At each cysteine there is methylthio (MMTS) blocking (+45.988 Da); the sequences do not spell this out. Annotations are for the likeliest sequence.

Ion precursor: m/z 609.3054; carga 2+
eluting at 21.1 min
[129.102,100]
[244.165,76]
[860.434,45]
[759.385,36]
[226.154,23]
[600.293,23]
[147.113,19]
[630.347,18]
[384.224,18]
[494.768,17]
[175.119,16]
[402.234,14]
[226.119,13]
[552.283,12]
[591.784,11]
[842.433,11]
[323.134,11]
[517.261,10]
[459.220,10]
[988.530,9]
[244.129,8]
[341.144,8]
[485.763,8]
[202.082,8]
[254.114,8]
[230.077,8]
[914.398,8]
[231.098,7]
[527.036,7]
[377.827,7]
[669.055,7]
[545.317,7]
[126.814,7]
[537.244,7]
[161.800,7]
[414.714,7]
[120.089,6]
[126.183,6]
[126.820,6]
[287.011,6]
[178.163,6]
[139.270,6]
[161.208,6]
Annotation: {"147.113": "y1 +K", "244.165": "y2 +P", "402.234": "y4 +GT", "517.261": "y5 +D", "630.347": "y6 +I", "759.385": "y7 +E", "860.434": "y8 +T", "988.530": "y9 +K", "494.768": "y9 2+", "552.283": "y10 2+ +D", "230.077": "b2 +ND", "459.220": "b4 +KT", "129.102": "y1-H2O", "226.154": "y2-H2O", "384.224": "y4-H2O", "842.433": "y8-H2O", "485.763": "y9-H2O 2+", "341.144": "b3-NH3", "202.082": "a2", "600.293": "precursor-H2O 2+", "231.098": "int TE", "244.129": "int DK"}
Potential peptides:
  NDKTEIDGTPK, 99%
Mods: none; Elemental formula: C50H84N14O21; Calculated mass: 1216.5935 Da; Precursor error: +2.2 ppm; Matched intensity: 75%; Protein match: TPX2 C-terminal domain-containing protein (AXG93_517s1340, A0A176VI50); Protein positions: 191-201; Species: Marchantia polymorpha; Observed mass: 1216.596 Da; Order not shown by the fragments: G8-T9

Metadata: Derived from Marchantia polymorpha. Digestion enzyme: trypsin. Peptides were fragmented with HCD and the spectra were recorded on Orbitrap Exploris 480.